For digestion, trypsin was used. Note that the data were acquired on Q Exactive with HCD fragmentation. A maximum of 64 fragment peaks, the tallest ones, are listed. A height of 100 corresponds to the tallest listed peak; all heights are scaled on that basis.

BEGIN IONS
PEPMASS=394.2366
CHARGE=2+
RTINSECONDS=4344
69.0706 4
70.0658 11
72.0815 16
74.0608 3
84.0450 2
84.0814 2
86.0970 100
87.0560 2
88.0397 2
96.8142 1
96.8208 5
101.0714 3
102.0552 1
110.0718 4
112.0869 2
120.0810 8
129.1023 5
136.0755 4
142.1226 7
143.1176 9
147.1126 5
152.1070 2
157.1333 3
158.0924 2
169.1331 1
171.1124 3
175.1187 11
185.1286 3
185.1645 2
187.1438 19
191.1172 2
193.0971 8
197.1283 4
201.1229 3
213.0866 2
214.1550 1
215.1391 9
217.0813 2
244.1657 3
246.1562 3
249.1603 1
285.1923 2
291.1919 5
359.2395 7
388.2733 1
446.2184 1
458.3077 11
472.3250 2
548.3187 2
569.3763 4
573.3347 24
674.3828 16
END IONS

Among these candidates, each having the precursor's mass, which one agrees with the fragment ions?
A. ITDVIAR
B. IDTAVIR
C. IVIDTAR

Best fit: A
b and y ions matched: 7 for A, 3 for B and 3 for C.

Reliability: almost certain, 99%
Fragment matches: 72.0815: immonium V | 74.0608: immonium T | 86.0970: immonium L/I | 88.0397: immonium D | 112.0869: immonium R-NH3 | 157.1333: int. IA-CO | 158.0924: y1-NH3 | 175.1187: y1 | 185.1286: int. IA | 187.1438: a2 | 197.1283: b2-H2O | 215.1391: b2 | 217.0813: int. TD | 246.1562: y2 | 359.2395: y3 | 458.3077: y4 | 573.3347: y5 | 674.3828: y6